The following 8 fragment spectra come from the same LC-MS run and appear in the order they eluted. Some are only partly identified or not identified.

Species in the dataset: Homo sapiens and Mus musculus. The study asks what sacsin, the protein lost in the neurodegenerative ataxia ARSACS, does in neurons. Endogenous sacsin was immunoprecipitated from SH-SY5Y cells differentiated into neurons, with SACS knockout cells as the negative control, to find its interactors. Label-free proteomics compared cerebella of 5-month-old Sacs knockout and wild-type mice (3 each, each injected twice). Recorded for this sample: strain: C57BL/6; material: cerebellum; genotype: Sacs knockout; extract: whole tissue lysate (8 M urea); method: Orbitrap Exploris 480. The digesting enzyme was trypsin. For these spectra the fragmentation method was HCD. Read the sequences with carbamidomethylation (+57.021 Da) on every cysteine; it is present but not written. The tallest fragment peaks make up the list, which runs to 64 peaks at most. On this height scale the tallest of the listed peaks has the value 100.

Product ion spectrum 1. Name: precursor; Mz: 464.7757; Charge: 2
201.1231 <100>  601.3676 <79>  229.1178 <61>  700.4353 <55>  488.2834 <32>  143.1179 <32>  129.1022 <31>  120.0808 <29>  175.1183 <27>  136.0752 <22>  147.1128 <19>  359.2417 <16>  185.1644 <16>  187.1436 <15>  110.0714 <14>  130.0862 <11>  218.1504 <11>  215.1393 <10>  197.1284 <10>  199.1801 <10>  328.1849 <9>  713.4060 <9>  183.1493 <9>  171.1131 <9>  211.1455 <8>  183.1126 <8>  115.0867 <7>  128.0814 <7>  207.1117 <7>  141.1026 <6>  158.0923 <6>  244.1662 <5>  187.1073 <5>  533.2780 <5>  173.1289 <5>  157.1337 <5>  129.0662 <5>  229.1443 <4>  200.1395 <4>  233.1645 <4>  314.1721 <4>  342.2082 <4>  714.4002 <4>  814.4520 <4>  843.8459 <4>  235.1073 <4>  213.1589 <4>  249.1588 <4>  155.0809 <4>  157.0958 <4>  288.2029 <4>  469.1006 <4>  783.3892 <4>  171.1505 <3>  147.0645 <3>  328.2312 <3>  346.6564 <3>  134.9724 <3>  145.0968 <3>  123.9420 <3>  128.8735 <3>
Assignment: DLVIEALR - 0.99
Mods: none
Formula: C41H73N11O13
Bonds covered: 6 of 7
Stretches of unproven order: D1-L2
Peak annotations: y1-NH3 at 158.0923, y1 at 175.1183, internal LV-CO at 185.1644, a2 at 201.1231, internal LV at 213.1589, b2 at 229.1178, y2 at 288.2029, internal IEA at 314.1721, b3 at 328.1849, y3 at 359.2417, y4 at 488.2834, y5 at 601.3676, y6 at 700.4353

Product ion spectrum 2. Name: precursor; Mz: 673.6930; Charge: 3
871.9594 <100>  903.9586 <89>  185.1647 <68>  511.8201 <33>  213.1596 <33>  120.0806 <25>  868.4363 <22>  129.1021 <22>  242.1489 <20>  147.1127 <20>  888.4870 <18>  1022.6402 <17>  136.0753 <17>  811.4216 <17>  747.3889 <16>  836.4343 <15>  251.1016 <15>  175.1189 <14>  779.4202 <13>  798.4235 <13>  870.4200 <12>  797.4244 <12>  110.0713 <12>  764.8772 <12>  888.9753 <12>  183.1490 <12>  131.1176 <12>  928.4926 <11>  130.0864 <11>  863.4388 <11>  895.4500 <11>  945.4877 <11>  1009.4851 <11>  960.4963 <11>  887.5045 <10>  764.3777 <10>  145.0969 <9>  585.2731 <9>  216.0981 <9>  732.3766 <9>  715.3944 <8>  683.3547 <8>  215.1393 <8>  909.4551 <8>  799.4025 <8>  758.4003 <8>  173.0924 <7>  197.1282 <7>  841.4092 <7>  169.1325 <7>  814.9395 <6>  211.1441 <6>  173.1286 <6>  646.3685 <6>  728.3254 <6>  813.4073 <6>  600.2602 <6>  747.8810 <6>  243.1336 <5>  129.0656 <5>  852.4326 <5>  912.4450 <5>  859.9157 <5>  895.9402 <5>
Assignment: VIANQQSRLPALQM(ox)FMR - 0.55; alternatively VIANQQSRLPALQMFM(ox)R - 0.40
Peak annotations, assuming the first: immonium F at 120.0806, y1 at 175.1189, a2 at 185.1647, b2 at 213.1596, y4 at 600.2602, b12++ at 646.3685, y11++ at 683.3547, y12-CH4SO++ at 715.3944, y5 at 728.3254, y12++ at 747.3889, y13-CH4SO++ at 779.4202, y13++ at 811.4216, y6 at 841.4092, y14-NH3++ at 859.9157, y14++ at 868.4363, y15-CH4SO++ at 871.9594, y15-NH3++ at 895.4500, y15++ at 903.9586, y7 at 912.4450, y16++ at 960.4963, y8 at 1009.4851

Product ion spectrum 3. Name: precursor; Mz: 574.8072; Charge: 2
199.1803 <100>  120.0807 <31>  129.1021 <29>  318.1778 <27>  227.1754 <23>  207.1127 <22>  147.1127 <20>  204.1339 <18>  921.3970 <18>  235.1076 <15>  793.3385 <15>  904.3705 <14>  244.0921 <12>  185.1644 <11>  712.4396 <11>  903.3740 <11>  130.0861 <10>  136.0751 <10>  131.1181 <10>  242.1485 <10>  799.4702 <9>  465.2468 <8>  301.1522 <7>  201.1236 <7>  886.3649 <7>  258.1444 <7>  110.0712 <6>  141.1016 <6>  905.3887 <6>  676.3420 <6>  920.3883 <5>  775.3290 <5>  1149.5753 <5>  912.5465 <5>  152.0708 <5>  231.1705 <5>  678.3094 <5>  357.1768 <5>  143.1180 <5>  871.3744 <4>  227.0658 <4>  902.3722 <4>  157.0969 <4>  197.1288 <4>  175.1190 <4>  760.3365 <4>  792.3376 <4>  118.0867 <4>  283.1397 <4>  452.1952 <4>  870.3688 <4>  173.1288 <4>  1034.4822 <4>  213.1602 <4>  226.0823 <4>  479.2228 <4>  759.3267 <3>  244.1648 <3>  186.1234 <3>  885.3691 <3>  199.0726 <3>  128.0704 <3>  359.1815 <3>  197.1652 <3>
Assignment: KKPDQSFGGGK - 0.90
Mods: none
Formula: C50H81N15O16
Bonds covered: 4 of 10
Stretches of unproven order: K1-S6
Peak annotations: immonium F at 120.0807, y1-H2O at 129.1021, y1-NH3 at 130.0861, y1 at 147.1127, y2-H2O at 186.1234, y2 at 204.1339, y4-NH3 at 301.1522, y4 at 318.1778, y5 at 465.2468

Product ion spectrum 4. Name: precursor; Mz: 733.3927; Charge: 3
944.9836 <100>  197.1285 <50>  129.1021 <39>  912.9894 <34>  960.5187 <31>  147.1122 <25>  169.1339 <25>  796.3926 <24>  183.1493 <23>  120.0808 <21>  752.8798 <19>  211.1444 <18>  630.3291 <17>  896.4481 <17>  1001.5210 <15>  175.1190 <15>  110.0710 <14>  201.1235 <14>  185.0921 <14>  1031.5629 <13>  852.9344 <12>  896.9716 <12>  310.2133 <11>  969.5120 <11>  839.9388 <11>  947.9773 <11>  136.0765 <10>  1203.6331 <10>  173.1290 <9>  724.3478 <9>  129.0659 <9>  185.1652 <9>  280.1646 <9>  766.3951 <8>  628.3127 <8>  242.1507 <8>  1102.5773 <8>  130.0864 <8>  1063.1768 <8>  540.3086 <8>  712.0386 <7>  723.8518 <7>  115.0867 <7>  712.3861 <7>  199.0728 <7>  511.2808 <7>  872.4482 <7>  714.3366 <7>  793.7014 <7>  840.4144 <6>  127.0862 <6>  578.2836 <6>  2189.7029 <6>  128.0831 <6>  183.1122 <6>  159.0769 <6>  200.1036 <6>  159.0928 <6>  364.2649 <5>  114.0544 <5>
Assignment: VPLPSLSPTM(ox)QAGTIARWEK - 0.90
Mods: oxidation on M10
Formula: C98H160N26O29S
Bonds covered: 9 of 19
Stretches of unproven order: V1-P2, P8-Q11, G13-E19
Peak annotations: internal AG at 129.0659, y1-H2O at 129.1021, y1-NH3 at 130.0864, y1 at 147.1122, internal GT at 159.0769, immonium W at 159.0928, a2 at 169.1339, internal SL-CO at 173.1290, internal SL-H2O at 183.1122, internal PL-CO at 183.1493, internal PS at 185.0921, b2 at 197.1285, internal QA at 200.1036, internal SL at 201.1235, internal PL at 211.1444, b3 at 310.2133, y13++ at 752.8798, y14++ at 796.3926, y15++ at 852.9344, y16++ at 896.4481, y17++ at 944.9836, y8 at 960.5187, y18++ at 1001.5210, y9 at 1031.5629

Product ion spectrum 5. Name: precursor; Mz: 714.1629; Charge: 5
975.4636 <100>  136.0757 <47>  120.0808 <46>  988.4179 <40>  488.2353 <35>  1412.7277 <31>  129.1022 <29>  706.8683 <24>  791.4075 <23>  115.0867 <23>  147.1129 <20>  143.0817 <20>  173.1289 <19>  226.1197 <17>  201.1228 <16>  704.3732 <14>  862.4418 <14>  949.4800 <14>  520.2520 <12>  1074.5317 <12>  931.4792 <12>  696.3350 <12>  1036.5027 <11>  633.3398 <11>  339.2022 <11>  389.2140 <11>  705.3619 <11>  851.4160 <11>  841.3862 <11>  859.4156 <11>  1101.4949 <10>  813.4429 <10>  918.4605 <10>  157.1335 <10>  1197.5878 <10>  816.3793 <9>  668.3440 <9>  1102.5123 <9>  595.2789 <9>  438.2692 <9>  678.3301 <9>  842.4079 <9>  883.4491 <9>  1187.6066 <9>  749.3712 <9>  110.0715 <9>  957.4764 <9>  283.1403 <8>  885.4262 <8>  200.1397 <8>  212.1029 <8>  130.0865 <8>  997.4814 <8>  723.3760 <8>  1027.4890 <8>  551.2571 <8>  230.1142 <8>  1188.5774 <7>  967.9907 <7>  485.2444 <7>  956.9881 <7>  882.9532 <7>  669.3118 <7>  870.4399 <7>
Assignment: AASAFFTYVSLNQEGKPM(ox)PVPQLVPETEDEKK - 0.90
Mods: oxidation on M18
Formula: C160H248N38O52S
Bonds covered: 10 of 31
Stretches of unproven order: A4-T7, Y8-V9, S10-V20, P21-Q22, P25-E26, T27-K31
Peak annotations: a2 at 115.0867, immonium F at 120.0808, y1-H2O at 129.1022, y1-NH3 at 130.0865, immonium Y at 136.0757, b2 at 143.0817, y1 at 147.1129, internal SL-CO at 173.1289, internal SL at 201.1228, b3-H2O at 212.1029, internal PQ at 226.1197, b3 at 230.1142, b4-H2O at 283.1403, internal PQL at 339.2022, internal VPQL at 438.2692, y8++ at 488.2353, a7 at 668.3440, b7-H2O at 678.3301, b7 at 696.3350, y12++ at 706.8683, y6 at 749.3712, b8-H2O at 841.3862, y23+++ at 870.4399, y16-NH3++ at 918.4605, y8 at 975.4636, b10-H2O at 1027.4890, y9 at 1074.5317, y10 at 1187.6066, y12 at 1412.7277

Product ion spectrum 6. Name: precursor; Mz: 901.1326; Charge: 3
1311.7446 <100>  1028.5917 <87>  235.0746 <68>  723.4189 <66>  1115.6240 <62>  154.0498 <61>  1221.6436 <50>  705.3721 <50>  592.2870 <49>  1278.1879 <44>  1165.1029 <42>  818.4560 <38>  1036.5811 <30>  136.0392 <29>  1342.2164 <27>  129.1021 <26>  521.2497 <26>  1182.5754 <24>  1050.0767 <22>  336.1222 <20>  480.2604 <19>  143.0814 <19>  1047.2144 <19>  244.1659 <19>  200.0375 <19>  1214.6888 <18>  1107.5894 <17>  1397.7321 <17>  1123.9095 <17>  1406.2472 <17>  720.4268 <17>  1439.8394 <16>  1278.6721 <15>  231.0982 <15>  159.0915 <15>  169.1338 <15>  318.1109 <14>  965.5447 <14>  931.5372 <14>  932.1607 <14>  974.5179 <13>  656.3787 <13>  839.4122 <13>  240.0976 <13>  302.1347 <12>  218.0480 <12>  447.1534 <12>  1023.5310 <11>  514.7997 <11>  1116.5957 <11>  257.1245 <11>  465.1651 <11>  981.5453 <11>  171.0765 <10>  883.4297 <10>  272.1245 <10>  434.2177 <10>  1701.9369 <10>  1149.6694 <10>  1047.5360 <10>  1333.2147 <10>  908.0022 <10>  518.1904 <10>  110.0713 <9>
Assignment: STPPTRNEPTTPSWLAEIPPWVPK - 0.90
Mods: none
Formula: C125H189N31O36
Bonds covered: 8 of 23
Stretches of unproven order: S1-N7, P9-T11, P12-W14, E17-I18, P19-V22, P23-K24
Peak annotations: y1-H2O at 129.1021, immonium W at 159.0915, b2-H2O at 171.0765, y2 at 244.1659, y6 at 723.4189, b8 at 883.4297, y8 at 965.5447, y17++ at 974.5179, y9 at 1036.5811, y10 at 1149.6694, b11 at 1182.5754

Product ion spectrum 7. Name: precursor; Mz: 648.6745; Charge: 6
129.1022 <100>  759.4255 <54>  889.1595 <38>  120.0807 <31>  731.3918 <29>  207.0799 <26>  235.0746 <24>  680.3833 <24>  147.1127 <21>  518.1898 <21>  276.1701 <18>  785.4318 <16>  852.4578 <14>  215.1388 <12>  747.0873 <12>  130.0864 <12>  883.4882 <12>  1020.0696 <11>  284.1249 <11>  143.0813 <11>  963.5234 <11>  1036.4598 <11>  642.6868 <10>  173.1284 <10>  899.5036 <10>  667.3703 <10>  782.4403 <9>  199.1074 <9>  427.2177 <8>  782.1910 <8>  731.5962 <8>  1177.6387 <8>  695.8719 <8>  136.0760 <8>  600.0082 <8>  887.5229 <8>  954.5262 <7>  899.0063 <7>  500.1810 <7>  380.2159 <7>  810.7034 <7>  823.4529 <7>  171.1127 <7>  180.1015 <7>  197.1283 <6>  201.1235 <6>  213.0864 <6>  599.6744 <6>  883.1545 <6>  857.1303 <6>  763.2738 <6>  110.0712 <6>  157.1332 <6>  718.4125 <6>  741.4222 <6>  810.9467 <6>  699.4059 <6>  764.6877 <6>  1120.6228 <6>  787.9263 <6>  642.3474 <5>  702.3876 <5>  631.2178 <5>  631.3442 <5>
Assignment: M(ox)SPDAMNALFKPTIDSIIEHLRDLFQKPEVSTVK - 0.90
Mods: oxidation on M1
Formula: C173H280N44O53S2
Bonds covered: 12 of 33
Stretches of unproven order: M1-S2, P3-A5, M6-N7, A8-K11, P12-I14, S16-I17, H20-Q26, P28-V33
Peak annotations: immonium H at 110.0712, immonium F at 120.0807, y1-H2O at 129.1022, y1-NH3 at 130.0864, y1 at 147.1127, internal PT-CO at 171.1127, internal SI-CO at 173.1284, internal TI-H2O at 197.1283, internal PT at 199.1074, internal SI at 201.1235, a2 at 207.0799, internal PD at 213.0864, internal TI at 215.1388, b2 at 235.0746, internal FK at 276.1701, internal PDA at 284.1249, y7++ at 380.2159, internal PTID at 427.2177, b5-H2O at 500.1810, b5 at 518.1898, y15+++ at 599.6744, y15+++ iso1 at 600.0082, b6-H2O at 631.2178, y16+++ at 642.6868, y17+++ at 680.3833, y7-H2O at 741.4222, y19+++ at 747.0873, y7 at 759.4255, b7 at 763.2738, y20+++ at 785.4318, y8 at 887.5229, y23+++ at 889.1595, y15++ at 899.0063, y15++ iso1 at 899.5036, y16-H2O++ at 954.5262, y16++ at 963.5234, y17++ at 1020.0696, y20++ at 1177.6387

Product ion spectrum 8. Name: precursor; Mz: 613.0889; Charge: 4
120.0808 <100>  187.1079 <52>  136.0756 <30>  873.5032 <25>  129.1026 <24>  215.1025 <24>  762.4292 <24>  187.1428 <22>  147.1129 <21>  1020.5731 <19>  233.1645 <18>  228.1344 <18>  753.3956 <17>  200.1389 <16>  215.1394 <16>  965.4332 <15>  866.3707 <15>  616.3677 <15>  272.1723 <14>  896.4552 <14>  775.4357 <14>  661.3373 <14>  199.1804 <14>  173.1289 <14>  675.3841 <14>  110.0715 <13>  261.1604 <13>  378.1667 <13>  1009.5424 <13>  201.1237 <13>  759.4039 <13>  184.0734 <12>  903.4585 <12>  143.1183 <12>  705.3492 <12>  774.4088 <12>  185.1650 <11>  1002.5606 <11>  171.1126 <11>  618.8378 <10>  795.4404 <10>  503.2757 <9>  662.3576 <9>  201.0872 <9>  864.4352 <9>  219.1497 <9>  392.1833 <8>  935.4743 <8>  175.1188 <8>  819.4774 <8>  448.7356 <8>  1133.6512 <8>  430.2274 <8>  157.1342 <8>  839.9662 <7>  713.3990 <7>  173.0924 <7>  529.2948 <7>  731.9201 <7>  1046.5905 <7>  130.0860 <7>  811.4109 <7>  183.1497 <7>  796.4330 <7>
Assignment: TLLEGSGLESIINIIHSSLAEPR - 0.99
Mods: none
Formula: C107H181N29O36
Bonds covered: 11 of 22
Stretches of unproven order: T1-L2, L3-L8, N13-I14, S17-E21
Peak annotations: immonium H at 110.0715, y1 at 175.1188, a2 at 187.1428, b2 at 215.1394, y2 at 272.1723, y8++ at 448.7356, y11++ at 618.8378, y12++ at 675.3841, y13++ at 731.9201, y7 at 759.4039, y14++ at 775.4357, y15++ at 839.9662, y8 at 896.4552, y9 at 1009.5424